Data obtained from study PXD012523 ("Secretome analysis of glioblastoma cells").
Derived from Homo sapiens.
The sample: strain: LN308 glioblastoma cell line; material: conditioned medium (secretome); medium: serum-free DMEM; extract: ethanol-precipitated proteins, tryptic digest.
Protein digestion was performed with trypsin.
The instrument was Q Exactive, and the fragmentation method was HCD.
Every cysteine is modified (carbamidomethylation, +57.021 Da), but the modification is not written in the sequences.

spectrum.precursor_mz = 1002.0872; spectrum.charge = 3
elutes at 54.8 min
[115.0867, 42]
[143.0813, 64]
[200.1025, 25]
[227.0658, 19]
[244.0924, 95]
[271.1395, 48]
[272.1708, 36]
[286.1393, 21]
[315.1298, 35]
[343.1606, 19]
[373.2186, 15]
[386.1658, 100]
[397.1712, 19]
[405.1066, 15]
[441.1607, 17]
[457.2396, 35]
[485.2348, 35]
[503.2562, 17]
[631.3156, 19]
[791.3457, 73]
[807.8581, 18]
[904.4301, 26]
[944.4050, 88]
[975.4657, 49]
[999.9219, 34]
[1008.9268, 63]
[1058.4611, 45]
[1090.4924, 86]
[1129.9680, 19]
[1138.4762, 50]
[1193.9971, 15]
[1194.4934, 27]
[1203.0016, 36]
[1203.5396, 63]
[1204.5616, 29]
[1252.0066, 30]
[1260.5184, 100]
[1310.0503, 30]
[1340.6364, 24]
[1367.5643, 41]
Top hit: unknown
Precursor neutral mass: 3003.240 Da